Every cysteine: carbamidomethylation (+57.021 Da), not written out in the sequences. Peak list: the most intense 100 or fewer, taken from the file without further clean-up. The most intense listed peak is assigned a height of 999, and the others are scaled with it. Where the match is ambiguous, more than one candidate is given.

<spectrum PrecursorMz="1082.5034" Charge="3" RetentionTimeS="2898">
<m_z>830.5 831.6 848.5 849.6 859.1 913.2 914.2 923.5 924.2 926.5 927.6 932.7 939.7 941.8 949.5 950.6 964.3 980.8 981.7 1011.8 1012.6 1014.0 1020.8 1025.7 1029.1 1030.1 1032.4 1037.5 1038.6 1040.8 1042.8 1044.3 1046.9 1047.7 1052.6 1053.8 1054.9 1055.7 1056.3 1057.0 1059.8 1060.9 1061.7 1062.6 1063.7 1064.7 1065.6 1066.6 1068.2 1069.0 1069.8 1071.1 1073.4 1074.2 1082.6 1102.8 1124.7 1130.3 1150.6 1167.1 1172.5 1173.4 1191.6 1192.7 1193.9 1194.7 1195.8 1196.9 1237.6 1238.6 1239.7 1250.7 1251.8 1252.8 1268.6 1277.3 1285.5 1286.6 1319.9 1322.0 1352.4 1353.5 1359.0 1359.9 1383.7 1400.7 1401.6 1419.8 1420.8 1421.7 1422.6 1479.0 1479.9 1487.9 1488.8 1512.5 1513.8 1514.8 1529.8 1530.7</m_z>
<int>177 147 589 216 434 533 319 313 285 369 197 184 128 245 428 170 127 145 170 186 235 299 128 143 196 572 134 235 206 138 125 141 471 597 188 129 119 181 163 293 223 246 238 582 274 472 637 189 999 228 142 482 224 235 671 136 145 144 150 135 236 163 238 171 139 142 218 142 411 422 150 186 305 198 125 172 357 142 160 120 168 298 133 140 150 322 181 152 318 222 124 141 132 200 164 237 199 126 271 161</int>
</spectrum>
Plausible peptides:
1. (+43.01)-YSEERESTFLDEGPNEQEITPLQHTPR, 0.50
Precursor neutral mass: 3244.488 Da
Peak annotations:
y7 848.5
y8 949.5
y9 1062.6
y10 1191.6
y15^2 859.1
y16^2 923.5
y18^2 1037.5
b9 1172.5
b10 1285.5
b11 1400.7
b25^2 1487.9
y14^2 or y7-18 830.5
y7 13C 849.6
y8 13C 950.6
y9 13C 1063.7
b9 13C 1173.4
y10 13C 1192.7
b10 13C 1286.6
b11 13C 1401.6

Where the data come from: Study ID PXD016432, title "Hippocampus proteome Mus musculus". The material is from Mus musculus. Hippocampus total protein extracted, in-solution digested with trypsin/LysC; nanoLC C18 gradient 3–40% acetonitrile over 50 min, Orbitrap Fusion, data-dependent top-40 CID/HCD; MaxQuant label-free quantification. enzyme=trypsin. Which instrument and fragmentation? Orbitrap Fusion ETD and CID. MS2 resolution: low (0.5 m/z tolerance).